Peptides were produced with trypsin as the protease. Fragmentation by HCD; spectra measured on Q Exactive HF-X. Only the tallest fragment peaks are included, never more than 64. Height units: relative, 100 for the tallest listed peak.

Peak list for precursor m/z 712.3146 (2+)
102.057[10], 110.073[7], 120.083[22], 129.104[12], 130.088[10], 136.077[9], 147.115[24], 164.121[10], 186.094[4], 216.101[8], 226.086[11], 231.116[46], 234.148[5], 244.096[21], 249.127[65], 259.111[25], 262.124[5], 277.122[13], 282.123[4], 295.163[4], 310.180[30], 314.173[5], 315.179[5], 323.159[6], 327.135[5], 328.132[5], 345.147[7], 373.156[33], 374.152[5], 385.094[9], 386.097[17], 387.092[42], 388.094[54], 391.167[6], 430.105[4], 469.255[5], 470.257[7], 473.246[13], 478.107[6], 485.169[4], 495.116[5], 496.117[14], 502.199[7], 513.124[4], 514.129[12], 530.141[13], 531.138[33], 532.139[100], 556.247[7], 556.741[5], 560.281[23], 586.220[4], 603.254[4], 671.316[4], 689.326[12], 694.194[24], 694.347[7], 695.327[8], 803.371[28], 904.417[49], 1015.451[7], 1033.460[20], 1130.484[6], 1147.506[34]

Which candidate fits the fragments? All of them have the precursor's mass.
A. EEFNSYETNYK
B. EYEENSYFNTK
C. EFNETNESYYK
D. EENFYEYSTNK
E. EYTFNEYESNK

C fits best. The matched b and y ions number 3 for A, 1 for B, 11 for C, 2 for D and 1 for E.

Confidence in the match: 99%
Fragment annotation: 147.12 -> y1; 310.18 -> y2; 473.25 -> y3; 560.28 -> y4; 689.33 -> y5; 803.37 -> y6; 904.42 -> y7; 1033.46 -> y8; 1147.51 -> y9; 277.12 -> b2; 391.17 -> b3; 129.10 -> y1-H2O; 130.09 -> y1-NH3; 671.32 -> y5-H2O; 1015.45 -> y8-H2O; 1130.48 -> y9-NH3; 259.11 -> b2-H2O; 373.16 -> b3-H2O; 502.20 -> b4-H2O; 603.25 -> b5-H2O; 102.06 -> a1; 249.13 -> a2; 216.10 -> int TN; 226.09 -> int NE-H2O; 244.10 -> int NE; 262.12 -> int FN; 327.14 -> int NET-H2O; 345.15 -> int NET; 120.08 -> immonium F; 136.08 -> immonium Y